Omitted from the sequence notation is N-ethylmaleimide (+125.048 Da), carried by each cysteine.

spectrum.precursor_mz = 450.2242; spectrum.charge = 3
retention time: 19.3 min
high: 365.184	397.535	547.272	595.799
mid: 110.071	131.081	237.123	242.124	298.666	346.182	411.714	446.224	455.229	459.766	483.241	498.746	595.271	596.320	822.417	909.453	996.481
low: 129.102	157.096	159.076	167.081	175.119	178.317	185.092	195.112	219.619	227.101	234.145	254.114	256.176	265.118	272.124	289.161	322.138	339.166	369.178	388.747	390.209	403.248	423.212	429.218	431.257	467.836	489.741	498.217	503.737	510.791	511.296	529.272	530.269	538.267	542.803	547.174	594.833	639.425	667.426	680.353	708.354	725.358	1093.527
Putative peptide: SAPPSSPEIHGNR (0.99)
PTMs: none
Formula: C56H89N19O20
Mass error: -1.7 ppm
Bonds covered: 10 of 12
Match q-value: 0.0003
Neutral mass: 1347.651 Da
Explained peaks:
110.071	immonium H
131.081	a2
157.096	int. PS-CO
159.076	b2
167.081	int. PS-H2O
175.119	y1
185.092	int. PS
195.112	int. PP
227.101	int. PE
242.124	y4^2
254.114	int. PSS-H2O
272.124	int. PSS
289.161	y2
298.666	y5^2
346.182	y3
365.184	y10^3
369.178	int. PPSS
397.535	y11^3
411.714	y7^2
446.224	y8-H2O^2
455.229	y8^2
483.241	y4
489.741	y9-H2O^2
498.217	int. PSSPE
498.746	y9^2
538.267	y10-H2O^2
547.272	y10^2
595.271	int. PPSSPE
595.799	y11^2
596.320	y5
822.417	y7
909.453	y8
996.481	y9
1093.527	y10

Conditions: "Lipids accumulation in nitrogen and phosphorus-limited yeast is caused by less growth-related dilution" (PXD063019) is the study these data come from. The study's record names Yarrowia lipolytica and Rhodotorula toruloides. Experimental condition: strain: IFO0880; material: cells; method: label-free data-dependent acquisition, Orbitrap Fusion Lumos. Cleavage enzyme: trypsin. Ion dissociation was performed by HCD.